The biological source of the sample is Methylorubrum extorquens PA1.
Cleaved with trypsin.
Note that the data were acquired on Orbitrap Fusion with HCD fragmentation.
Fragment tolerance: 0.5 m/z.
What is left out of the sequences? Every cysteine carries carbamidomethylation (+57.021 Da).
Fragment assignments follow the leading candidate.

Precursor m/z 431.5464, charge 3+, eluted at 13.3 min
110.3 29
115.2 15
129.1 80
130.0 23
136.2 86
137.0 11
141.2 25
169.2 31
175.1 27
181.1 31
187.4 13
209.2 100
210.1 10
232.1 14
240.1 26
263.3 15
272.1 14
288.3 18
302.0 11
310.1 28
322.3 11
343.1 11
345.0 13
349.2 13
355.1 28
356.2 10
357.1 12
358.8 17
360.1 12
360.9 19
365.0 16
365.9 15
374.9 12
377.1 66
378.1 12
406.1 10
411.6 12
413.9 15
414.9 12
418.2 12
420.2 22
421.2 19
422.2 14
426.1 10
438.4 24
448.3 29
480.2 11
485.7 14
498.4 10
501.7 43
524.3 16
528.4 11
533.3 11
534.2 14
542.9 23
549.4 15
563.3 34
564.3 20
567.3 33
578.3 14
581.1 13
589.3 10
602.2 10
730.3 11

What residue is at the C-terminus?
Lysine, i.e. K.

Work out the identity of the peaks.
310.1 is y2 +YK; 438.4 is y3 +K; 567.3 is y4 +E; 730.3 is y5 +Y; 542.9 is y9++; 578.3 is y10++ +A; 209.2 is b2 +HA; 377.1 is b4 +PA; 448.3 is b5 +A; 563.3 is b6 +D; 129.1 is y1-H2O; 181.1 is a2; 136.2 is immonium Y; 378.1 is b4 iso1

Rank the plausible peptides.
#1 HAPAADYEKYK (confidence 99%)

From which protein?
coproporphyrinogen oxidase (hemF, A0AAX3WGN5), residues 186 to 196 (not unique: other genes encoding it, 1).

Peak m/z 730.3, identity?
Peak at m/z 730.3, assigned y5: the last 5 residues (YEKYK), charge 1+.